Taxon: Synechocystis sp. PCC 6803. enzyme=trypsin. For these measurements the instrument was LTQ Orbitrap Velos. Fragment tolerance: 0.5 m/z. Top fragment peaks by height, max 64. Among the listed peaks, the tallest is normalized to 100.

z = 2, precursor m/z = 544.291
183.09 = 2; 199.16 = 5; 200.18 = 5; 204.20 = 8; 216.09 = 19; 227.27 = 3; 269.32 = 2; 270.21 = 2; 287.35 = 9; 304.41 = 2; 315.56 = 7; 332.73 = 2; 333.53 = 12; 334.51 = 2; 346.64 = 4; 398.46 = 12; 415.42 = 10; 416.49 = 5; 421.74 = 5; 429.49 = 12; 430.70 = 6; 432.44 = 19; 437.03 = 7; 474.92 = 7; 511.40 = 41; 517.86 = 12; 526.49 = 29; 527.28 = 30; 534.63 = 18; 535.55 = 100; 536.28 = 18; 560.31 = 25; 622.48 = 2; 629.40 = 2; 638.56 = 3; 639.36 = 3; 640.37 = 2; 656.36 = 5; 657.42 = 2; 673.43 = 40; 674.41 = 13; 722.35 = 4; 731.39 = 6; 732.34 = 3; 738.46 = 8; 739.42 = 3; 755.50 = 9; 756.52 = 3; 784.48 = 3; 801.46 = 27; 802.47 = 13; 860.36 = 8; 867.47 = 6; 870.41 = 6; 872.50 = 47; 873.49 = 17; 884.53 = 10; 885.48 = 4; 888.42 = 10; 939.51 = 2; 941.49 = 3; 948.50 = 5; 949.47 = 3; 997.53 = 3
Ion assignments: 535.55 [precursor-H2O 2+], 872.50 [y8], 511.40 [b5-NH3], 673.43 [y6], 801.46 [y7], 560.31 [y5], 432.44 [y4], 216.09 [b2], 873.49 [y8 isotope], 802.47 [y7 isotope], 674.41 [y6 isotope], 884.53 [b8], 415.42 [b4 or y4-NH3], 755.50 [b7], 287.35 [b3], 204.20 [y2], 738.46 [b7-NH3], 437.03 [y8 2+], 867.47 [b8-NH3], 199.16 [b2-NH3], 885.48 [b8 isotope], 639.36 [b6-NH3], 756.52 [b7 isotope], 739.42 [b7-NH3 isotope], 941.49 [b9], 784.48 [y7-NH3], 270.21 [b3-NH3], 640.37 [b6-NH3 isotope]
Best hit: TNAQLQVEGK
Probability: 0.99
Other possibilities: n/a
Mods: none; Molecular formula: C45H78N14O17; Bond coverage: 8 of 9; Protein: Demethylphylloquinone reductase NdbB (ndbB, P73735); Species: Synechocystis sp.; Observed mass: 1086.567 Da; Stretches of unproven order: T1-N2